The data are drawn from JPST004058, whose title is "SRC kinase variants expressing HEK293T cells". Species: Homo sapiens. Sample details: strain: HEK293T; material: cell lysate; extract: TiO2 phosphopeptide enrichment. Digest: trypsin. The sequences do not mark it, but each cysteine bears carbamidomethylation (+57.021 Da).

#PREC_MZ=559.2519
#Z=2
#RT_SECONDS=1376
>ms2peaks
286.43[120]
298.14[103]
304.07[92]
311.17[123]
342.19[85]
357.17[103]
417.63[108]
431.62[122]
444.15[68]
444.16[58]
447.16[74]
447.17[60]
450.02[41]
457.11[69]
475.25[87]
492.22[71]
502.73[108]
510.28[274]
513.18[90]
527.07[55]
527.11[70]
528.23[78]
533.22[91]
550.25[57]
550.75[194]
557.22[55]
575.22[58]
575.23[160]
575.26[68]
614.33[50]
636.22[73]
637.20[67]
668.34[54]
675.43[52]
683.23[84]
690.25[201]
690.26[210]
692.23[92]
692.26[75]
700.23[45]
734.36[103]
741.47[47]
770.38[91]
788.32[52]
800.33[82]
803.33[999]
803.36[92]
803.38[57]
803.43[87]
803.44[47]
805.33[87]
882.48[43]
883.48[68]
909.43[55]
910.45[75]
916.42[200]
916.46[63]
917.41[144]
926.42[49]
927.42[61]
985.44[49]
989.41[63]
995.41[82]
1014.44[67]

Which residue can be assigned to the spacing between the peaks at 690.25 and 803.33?
The interval measures 113.08 and matches leucine or isoleucine (L/I), residue mass 113.08.

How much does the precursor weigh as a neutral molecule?
1116.489 Da, found by subtracting 1.00728 from the m/z and multiplying the difference by 2.

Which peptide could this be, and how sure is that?
NSILDQY(+79.97)GK
Confidence in the match: almost certain

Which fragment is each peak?
803.33 y6; 690.25 y5; 916.42 y7; 298.14 b3-NH3; 447.16 y3; 575.22 y4; 550.25 parent-H2O++; 985.44 y8-H2O

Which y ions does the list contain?
y3, y4, y5, y6 and y7.

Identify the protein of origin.
Protein ELYS (AHCTF1, Q8WYP5), residues 994 to 1002.